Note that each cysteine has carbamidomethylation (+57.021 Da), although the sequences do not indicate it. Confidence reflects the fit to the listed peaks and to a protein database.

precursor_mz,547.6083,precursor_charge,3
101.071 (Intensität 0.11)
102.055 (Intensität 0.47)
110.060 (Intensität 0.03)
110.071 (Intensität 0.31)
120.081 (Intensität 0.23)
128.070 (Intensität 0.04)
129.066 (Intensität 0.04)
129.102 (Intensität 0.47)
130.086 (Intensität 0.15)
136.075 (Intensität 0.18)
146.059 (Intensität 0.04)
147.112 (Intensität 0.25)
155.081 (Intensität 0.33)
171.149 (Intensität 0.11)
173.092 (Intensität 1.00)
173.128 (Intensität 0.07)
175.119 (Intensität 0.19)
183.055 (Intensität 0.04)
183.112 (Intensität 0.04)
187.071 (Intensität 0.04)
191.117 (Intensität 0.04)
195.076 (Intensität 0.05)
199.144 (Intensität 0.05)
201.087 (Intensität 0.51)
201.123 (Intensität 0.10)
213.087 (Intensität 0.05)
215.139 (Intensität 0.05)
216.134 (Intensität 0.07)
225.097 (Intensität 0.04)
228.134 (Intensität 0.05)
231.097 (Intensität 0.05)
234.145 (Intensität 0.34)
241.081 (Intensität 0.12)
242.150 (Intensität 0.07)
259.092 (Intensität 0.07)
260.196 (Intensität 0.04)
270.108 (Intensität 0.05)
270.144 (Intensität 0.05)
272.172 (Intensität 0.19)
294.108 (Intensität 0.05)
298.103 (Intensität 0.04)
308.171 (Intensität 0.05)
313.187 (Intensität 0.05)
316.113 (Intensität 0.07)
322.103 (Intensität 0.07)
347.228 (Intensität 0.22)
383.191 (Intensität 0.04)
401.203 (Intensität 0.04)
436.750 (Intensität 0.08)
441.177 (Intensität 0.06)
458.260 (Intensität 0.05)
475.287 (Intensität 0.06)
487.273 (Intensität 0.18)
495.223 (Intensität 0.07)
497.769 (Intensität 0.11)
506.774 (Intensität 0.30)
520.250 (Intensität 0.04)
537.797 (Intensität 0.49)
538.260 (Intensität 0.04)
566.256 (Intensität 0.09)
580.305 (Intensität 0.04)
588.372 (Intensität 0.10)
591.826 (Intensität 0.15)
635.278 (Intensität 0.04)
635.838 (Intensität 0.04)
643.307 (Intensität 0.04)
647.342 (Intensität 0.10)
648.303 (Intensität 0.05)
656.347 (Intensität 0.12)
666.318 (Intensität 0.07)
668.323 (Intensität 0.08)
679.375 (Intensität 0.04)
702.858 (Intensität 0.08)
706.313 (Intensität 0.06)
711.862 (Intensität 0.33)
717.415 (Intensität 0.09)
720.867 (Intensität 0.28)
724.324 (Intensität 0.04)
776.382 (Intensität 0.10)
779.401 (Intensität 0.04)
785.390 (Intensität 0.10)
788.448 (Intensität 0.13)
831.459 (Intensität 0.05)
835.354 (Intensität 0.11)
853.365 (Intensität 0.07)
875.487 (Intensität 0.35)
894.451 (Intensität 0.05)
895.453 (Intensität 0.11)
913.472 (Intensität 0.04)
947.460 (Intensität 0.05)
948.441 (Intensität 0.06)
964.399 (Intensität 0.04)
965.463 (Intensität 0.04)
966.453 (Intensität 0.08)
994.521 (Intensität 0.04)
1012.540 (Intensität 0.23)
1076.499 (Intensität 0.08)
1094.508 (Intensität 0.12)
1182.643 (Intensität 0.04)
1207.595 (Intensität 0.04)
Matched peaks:
m/z 147.11: y1 +K
m/z 234.15: y2 +S
m/z 347.23: y3 +L
m/z 475.29: y4 +Q
m/z 588.37: y5 +L
m/z 717.42: y6 +E
m/z 788.45: y7 +A
m/z 875.49: y8 +S
m/z 1012.54: y9 +H
m/z 506.77: y9++
m/z 1182.64: y11 +GL
m/z 591.83: y11++
m/z 656.35: y12++ +E
m/z 720.87: y13++ +E
m/z 785.39: y14++ +E
m/z 201.09: b2 +AE
m/z 853.37: b8
m/z 129.10: y1-H2O
m/z 130.09: y1-NH3
m/z 216.13: y2-H2O
m/z 458.26: y4-NH3
m/z 994.52: y9-H2O
m/z 497.77: y9-H2O++
m/z 647.34: y12-H2O++
m/z 711.86: y13-H2O++
m/z 776.38: y14-H2O++
m/z 835.35: b8-H2O
m/z 173.09: a2
m/z 173.13: LS-CO internal
m/z 183.11: LS-H2O internal
m/z 187.07: EG internal
m/z 201.12: LS internal
m/z 225.10: HS internal
m/z 231.10: EE-CO internal
m/z 241.08: EE-H2O internal
m/z 242.15: LQ internal
m/z 259.09: EE internal
m/z 298.10: EEG-H2O internal
m/z 308.17: GLH internal
m/z 316.11: EEG internal
m/z 401.20: SAEL internal
m/z 101.07: Imm-Q
m/z 102.06: Imm-E
m/z 110.07: Imm-H
Interpretation: AEEEGLHSAELQLSK (99%)
Modifications: none; Monoisotopic mass: 1639.8053 Da; Precursor error: -1.4 ppm; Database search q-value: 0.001; From protein: Titin (TTN, Q8WZ42); Residues: 3462-3476; Organism: Homo sapiens; Specificity: one end was not made by the enzyme; Residues the ladder does not order: G5-L6

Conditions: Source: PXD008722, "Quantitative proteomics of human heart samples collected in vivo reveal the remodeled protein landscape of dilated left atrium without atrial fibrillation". The analysed material came from Homo sapiens. Conditions of this sample: material: right atrium biopsy; clinical group: mitral valve regurgitation; fraction: 2. Digestion: trypsin. Instrument: Q Exactive (fragmentation by HCD).